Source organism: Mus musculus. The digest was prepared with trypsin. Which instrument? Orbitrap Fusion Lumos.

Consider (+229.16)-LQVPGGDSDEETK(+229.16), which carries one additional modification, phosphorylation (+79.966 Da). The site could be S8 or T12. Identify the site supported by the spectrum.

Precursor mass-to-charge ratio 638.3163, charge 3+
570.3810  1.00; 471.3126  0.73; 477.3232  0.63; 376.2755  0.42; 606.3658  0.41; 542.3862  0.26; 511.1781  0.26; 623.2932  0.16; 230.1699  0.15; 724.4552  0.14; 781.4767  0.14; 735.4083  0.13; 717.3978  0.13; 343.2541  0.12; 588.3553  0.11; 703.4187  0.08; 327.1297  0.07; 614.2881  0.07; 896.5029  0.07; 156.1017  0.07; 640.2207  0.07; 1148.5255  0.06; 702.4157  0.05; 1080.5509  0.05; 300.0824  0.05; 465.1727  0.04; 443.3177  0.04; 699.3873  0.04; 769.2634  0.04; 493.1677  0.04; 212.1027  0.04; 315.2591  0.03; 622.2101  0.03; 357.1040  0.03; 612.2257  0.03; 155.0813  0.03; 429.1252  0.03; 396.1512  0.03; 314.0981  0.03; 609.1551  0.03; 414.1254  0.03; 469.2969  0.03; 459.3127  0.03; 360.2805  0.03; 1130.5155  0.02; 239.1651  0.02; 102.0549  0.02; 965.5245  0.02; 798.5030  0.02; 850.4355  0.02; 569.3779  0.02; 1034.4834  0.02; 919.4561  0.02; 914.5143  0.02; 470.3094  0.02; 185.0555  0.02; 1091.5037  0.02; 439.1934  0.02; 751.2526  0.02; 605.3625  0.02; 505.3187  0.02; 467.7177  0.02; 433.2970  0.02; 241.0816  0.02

The signal assigned to y2 at 477.3232, y3 at 606.3658 and y4 at 735.4083 is compatible with S8 and not with T12. The position is S8, as in (+229.16)-LQVPGGDS(+79.97)DEETK(+229.16).

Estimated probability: 99%
Ion assignments: 570.3810 [b3], 471.3126 [b2], 477.3232 [y2], 376.2755 [y1], 606.3658 [y3], 542.3862 [a3], 623.2932 [y10-H3PO4^2+], 230.1699 [whole tag], 724.4552 [b5], 781.4767 [b6], 735.4083 [y4], 717.3978 [y4-H2O], 343.2541 [b1], 588.3553 [y3-H2O], 327.1297 [internal PGGD], 896.5029 [b7], 1148.5255 [y9-H3PO4], 1080.5509 [b9-H3PO4], 443.3177 [a2], 212.1027 [internal PGG], 315.2591 [a1], 155.0813 [internal PG], 609.1551 [internal PGGDS(+79.97)D], 459.3127 [y2-H2O], 239.1651 [y2^2+], 102.0549 [imm. E], 965.5245 [b8-H3PO4], 850.4355 [y5], 1034.4834 [y7-H3PO4], 919.4561 [y6-H3PO4], 1091.5037 [y8-H3PO4]